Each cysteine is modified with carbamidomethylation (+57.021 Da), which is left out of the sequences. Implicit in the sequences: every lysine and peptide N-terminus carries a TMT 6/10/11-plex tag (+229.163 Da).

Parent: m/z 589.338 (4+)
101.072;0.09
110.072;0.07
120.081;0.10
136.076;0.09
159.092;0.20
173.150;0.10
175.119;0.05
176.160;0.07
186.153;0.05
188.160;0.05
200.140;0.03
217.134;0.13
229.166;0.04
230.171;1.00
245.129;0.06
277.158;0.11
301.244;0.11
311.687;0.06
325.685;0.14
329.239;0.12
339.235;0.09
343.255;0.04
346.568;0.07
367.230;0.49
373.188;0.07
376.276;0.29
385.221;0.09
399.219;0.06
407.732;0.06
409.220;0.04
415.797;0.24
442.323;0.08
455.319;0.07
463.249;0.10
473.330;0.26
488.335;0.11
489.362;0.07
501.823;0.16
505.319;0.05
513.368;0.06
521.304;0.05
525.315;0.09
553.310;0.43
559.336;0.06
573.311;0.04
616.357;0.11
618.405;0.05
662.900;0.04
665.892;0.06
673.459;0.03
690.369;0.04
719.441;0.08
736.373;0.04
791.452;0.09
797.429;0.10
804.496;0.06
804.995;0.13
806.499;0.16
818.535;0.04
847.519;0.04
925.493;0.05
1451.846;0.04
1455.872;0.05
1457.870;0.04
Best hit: HWPFQVVNDGDKPK (prob. 99%)
Theoretical neutral mass: 2353.3151 Da; Bonds covered: 12 of 13
Annotated peaks:
101.072;0.09 immonium Q
110.072;0.07 immonium H
120.081;0.10 immonium F
136.076;0.09 unassigned
159.092;0.20 immonium W
173.150;0.10 unassigned
175.119;0.05 unassigned
176.160;0.07 unassigned
186.153;0.05 unassigned
188.160;0.05 unassigned
200.140;0.03 unassigned
217.134;0.13 int. PF-CO
229.166;0.04 unassigned
230.171;1.00 whole tag
245.129;0.06 int. PF
277.158;0.11 b2²⁺
301.244;0.11 unassigned
311.687;0.06 unassigned
325.685;0.14 b3²⁺
329.239;0.12 unassigned
339.235;0.09 a1
343.255;0.04 unassigned
346.568;0.07 unassigned
367.230;0.49 b1
373.188;0.07 int. PFQ
376.276;0.29 y1
385.221;0.09 unassigned
399.219;0.06 b4²⁺
407.732;0.06 unassigned
409.220;0.04 unassigned
415.797;0.24 y3²⁺
442.323;0.08 unassigned
455.319;0.07 y2-H2O
463.249;0.10 b5²⁺
473.330;0.26 y2
488.335;0.11 unassigned
489.362;0.07 unassigned
501.823;0.16 y5²⁺
505.319;0.05 unassigned
513.368;0.06 unassigned
521.304;0.05 unassigned
525.315;0.09 a2
553.310;0.43 b2
559.336;0.06 y6²⁺
573.311;0.04 unassigned
616.357;0.11 y7²⁺
618.405;0.05 unassigned
662.900;0.04 unassigned
665.892;0.06 y8²⁺
673.459;0.03 unassigned
690.369;0.04 unassigned
719.441;0.08 unassigned
736.373;0.04 unassigned
791.452;0.09 unassigned
797.429;0.10 b4
804.496;0.06 unassigned
804.995;0.13 unassigned
806.499;0.16 unassigned
818.535;0.04 unassigned
847.519;0.04 unassigned
925.493;0.05 b5
1451.846;0.04 unassigned
1455.872;0.05 unassigned
1457.870;0.04 unassigned

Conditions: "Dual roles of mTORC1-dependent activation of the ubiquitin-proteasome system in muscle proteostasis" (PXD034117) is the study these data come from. Material from Mus musculus was analysed. Sample details: material: skeletal muscle. Proteins were cut into peptides with trypsin. Spectrometer: Q Exactive HF.